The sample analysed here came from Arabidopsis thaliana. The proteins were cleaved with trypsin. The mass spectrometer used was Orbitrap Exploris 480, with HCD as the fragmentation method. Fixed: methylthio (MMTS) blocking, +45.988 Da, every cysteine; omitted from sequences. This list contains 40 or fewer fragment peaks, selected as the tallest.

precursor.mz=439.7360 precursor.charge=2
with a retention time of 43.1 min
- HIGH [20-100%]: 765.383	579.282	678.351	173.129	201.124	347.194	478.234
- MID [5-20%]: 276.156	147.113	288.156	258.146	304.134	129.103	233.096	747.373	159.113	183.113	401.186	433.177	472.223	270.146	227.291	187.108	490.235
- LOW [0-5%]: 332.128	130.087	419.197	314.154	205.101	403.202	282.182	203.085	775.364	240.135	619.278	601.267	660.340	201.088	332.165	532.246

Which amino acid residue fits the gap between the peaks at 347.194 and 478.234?
The step is 131.040; methionine (M) has residue mass 131.040 and matches it.

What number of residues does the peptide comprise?
Residue count: 8.

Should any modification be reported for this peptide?
Nope.

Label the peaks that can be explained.
147.113 y1 +K
276.156 y2 +E
347.194 y3 +A
478.234 y4 +M
579.282 y5 +T
678.351 y6 +V
765.383 y7 +S
201.124 b2 +IS
129.103 y1-H2O
130.087 y1-NH3
258.146 y2-H2O
660.340 y6-H2O
747.373 y7-H2O
183.113 b2-H2O
282.182 b3-H2O
173.129 a2
159.113 internal-SV-CO
187.108 internal-SV
201.088 internal-AE
203.085 internal-MA
205.101 internal-TM-CO
233.096 internal-TM
270.146 internal-SVT-H2O
288.156 internal-SVT
304.134 internal-TMA
314.154 internal-VTM-H2O
332.128 internal-MAE
332.165 internal-VTM
403.202 internal-VTMA
419.197 internal-SVTM
433.177 internal-TMAE

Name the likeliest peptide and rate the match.
ISVTMAEK, probability 99%

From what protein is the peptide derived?
Transcription initiation factor TFIID subunit 15b (TAF15B, Q94KD0), residues 364 to 371 (not unique: other genes encoding it, 1).

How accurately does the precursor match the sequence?
The computed m/z is 439.7362; the error is therefore -0.5 ppm.